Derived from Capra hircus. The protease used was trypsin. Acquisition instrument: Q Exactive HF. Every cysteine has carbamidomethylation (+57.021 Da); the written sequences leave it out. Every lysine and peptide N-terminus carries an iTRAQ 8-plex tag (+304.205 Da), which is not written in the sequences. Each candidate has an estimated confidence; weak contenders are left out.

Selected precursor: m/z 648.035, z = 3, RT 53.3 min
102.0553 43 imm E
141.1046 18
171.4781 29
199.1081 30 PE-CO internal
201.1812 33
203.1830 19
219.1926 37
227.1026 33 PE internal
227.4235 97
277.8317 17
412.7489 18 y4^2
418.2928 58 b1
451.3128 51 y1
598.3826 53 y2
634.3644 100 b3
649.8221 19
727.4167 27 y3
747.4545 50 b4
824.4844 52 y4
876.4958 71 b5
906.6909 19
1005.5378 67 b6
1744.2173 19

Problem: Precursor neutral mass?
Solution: It is 1941.083 Da, since (m/z − 1.00728) × 3 gives that value.

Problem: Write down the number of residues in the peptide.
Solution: The peptide is 11 residues long.

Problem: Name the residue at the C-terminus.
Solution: K = lysine.

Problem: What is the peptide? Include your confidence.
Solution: ISEIEELPEFK
Conf.: very strong

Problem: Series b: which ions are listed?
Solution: b1, b3, b4, b5 and b6.

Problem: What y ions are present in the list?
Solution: y1, y2, y3 and y4.

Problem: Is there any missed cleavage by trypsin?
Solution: The peptide contains none.

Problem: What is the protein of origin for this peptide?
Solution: Phosphorylase b kinase regulatory subunit (A0A8C2S9M0), residues 683 to 693 (not unique: other genes encoding it, 10).